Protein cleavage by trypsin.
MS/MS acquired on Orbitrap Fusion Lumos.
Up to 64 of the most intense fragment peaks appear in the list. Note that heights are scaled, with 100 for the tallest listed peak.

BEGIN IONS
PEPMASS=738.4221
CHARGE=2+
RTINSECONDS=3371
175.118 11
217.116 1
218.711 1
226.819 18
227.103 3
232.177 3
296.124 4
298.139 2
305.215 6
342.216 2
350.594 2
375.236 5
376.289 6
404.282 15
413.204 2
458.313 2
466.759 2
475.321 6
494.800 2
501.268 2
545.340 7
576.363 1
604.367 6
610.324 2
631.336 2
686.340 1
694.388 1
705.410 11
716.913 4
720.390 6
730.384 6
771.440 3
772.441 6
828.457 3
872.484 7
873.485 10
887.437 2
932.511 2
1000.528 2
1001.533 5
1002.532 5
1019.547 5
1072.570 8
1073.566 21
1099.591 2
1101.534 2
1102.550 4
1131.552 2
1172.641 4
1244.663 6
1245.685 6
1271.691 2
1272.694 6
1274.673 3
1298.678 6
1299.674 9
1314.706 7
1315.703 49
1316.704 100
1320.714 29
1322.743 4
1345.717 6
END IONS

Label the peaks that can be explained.
- 175.118: y1
- 458.313: y4
- 545.340: y5
- 771.440: y7
- 872.484: y8
- 1001.533: y9
- 501.268: y9^2
- 1072.570: y10
- 404.282: b1
- 475.321: b2
- 604.367: b3
- 705.410: b4
- 342.216: y3-NH3
- 1000.528: b7-H2O
- 1099.591: b8-H2O
- 376.289: a1
- 576.363: a3
- 413.204: internal PESV
- 305.215: intact tag
- 1002.532: y9 13C

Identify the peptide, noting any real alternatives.
(tmtpro)-VAETPESVIAR
Probability: 0.99

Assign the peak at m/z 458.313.
The ion at m/z 458.313 is y4, corresponding to the last 4 residues (VIAR), charge 1+.